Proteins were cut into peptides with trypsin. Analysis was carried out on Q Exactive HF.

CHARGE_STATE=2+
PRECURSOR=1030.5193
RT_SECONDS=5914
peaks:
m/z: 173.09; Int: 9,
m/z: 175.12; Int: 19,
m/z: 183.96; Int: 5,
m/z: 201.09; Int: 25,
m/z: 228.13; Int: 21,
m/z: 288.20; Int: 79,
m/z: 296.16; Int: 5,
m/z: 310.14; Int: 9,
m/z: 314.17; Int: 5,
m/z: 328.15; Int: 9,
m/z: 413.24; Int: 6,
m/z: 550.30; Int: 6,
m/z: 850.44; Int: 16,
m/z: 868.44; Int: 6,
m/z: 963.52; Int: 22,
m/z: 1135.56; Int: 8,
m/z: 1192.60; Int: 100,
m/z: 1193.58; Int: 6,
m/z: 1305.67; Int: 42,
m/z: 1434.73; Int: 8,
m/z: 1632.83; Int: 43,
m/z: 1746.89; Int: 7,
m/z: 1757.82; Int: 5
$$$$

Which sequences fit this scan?
  EAINPTEIGGDISGGVFDIR [0.99]

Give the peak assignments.
1192.60 -> y12, 288.20 -> y2, 1632.83 -> y16, 1305.67 -> y13, 201.09 -> b2, 963.52 -> y9, 228.13 -> internal IN, 175.12 -> y1, 850.44 -> y8, 328.15 -> internal PTE, 173.09 -> a2, 310.14 -> internal PTE-H2O, 1434.73 -> y14, 1135.56 -> y11, 1746.89 -> y17, 1193.58 -> b12-NH3, 868.44 -> b8, 550.30 -> y4, 314.17 -> b3, 296.16 -> b3-H2O

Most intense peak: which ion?
That's y12 at m/z 1192.60, in other words the last 12 residues (GGDISGGVFDIR), charge 1+.